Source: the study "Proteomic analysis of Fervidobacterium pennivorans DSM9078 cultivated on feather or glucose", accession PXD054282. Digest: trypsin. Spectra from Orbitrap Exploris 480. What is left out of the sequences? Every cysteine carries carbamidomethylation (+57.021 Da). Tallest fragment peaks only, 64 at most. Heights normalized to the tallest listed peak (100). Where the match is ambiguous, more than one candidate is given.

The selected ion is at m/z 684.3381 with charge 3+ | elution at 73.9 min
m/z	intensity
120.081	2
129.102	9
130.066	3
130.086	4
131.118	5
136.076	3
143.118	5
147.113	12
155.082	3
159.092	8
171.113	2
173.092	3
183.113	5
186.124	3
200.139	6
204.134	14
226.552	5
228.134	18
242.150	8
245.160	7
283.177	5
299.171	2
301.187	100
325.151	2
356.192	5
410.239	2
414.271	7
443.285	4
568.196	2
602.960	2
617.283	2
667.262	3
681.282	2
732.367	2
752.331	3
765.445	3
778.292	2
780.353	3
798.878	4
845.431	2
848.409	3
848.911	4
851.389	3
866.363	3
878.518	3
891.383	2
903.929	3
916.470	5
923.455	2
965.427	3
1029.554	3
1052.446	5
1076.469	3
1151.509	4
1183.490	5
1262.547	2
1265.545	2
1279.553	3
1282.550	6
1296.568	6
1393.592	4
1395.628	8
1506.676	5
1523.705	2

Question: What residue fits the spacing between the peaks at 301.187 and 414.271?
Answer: Gap 113.084: leucine or isoleucine (L/I), residue mass 113.084.

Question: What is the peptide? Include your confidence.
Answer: GGLQVDEEGHLANWMIPGK - 99%

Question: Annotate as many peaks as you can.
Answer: [(147.113, "y(1)"), (204.134, "y(2)"), (301.187, "y(3)"), (414.271, "y(4)"), (845.431, "y(7)"), (916.470, "y(8)"), (1029.554, "y(9)"), (798.878, "y(14)++"), (848.409, "y(15)++"), (228.134, "b(3)"), (356.192, "b(4)"), (129.102, "y(1)-H2O"), (130.086, "y(1)-NH3"), (186.124, "y(2)-H2O"), (283.177, "y(3)-H2O"), (903.929, "y(16)-NH3++"), (200.139, "a(3)"), (143.118, "int. GL-CO"), (155.082, "int. PG"), (171.113, "int. GL"), (242.150, "int. LQ"), (299.171, "int. GLQ"), (159.092, "W immonium"), (848.911, "y(15)++ isotope")]

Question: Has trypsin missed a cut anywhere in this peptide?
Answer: The peptide contains none.

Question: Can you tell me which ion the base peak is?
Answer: m/z 301.187: y(3), the last 3 residues (PGK), charge 1+.

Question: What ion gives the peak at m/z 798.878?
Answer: Ion: y(14)++. m/z: 798.878. Corresponds to the last 14 residues (DEEGHLANWMIPGK), charge 2+.

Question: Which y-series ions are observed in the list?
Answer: y1, y2, y3, y4, y7, y8, y9, y14 and y15.